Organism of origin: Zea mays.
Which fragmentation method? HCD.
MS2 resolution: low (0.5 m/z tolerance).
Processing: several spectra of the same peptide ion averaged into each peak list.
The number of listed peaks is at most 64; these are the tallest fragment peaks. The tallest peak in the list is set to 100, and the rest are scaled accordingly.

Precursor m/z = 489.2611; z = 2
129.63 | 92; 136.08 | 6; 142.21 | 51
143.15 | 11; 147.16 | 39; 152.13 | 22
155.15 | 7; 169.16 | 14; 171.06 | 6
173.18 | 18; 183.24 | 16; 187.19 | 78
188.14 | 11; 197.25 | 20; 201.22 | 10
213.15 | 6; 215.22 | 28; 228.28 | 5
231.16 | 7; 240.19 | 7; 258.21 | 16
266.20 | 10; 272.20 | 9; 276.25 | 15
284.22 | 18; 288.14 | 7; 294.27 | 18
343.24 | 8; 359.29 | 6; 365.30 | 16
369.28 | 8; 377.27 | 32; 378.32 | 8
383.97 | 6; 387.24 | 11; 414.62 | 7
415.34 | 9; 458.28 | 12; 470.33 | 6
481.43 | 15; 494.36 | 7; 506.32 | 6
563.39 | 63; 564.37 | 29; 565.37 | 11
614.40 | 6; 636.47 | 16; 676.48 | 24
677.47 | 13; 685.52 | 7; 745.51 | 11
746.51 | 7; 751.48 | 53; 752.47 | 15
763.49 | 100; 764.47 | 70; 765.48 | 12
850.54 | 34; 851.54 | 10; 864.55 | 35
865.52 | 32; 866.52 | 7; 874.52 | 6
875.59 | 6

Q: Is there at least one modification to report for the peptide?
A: No reportable modification.

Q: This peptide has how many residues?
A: The peptide is 9 residues long.

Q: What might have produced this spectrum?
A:
  LTSLGETEK: confident

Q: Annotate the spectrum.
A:
y1	147.16
a2	187.19
b2-H2O	197.25
b2	215.22
y2-H2O	258.21
y2	276.25
b3-H2O	284.22
y3-H2O	359.29
y3	377.27
y3 iso1	378.32
b4	415.34
y4	506.32
y5	563.39
y5 iso1	564.37
y6	676.48
y6 iso1	677.47
y7-H2O	745.51
y7	763.49
y8	864.55

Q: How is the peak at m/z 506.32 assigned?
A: For m/z 506.32, the assignment is y4: the last 4 residues (ETEK), charge 1+.

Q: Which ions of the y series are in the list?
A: y1, y2, y3, y4, y5, y6, y7 and y8.

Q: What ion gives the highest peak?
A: Peak m/z 763.49 -> y7: the last 7 residues (SLGETEK), charge 1+.